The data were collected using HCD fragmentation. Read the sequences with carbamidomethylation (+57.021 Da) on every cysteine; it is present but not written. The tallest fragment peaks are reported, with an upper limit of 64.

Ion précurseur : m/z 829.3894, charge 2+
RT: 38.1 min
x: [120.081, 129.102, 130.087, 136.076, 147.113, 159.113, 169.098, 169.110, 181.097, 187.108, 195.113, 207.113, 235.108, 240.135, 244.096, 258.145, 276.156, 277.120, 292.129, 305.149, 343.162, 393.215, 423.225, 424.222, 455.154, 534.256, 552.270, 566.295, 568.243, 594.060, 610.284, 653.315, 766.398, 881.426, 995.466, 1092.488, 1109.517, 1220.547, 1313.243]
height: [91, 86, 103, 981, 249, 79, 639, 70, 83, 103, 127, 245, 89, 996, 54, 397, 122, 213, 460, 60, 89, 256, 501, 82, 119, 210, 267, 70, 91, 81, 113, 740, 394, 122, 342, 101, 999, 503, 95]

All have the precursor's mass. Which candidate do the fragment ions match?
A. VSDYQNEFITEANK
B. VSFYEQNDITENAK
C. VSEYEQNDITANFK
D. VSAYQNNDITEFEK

Option D: VSAYQNNDITEFEK. In terms of matched b and y ions, the counts are 2 for A, 2 for B, 2 for C and 11 for D.

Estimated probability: 0.99
Ion assignments: y1 147.113 | y2 276.156 | y3 423.225 | y4 552.270 | y5 653.315 | y6 766.398 | y7 881.426 | y8 995.466 | y9 1109.517 | b2 187.108 | b3 258.145 | y1-H2O 129.102 | y1-NH3 130.087 | y4-H2O 534.256 | y9-NH3 1092.488 | y10-NH3 1220.547 | y10-H2O++ 610.284 | b2-H2O 169.098 | b3-H2O 240.135 | a2 159.113 | AY-CO internal 207.113 | AY internal 235.108 | EF internal 277.120 | YQ internal 292.129 | NDI internal 343.162 | immonium F 120.081 | immonium Y 136.076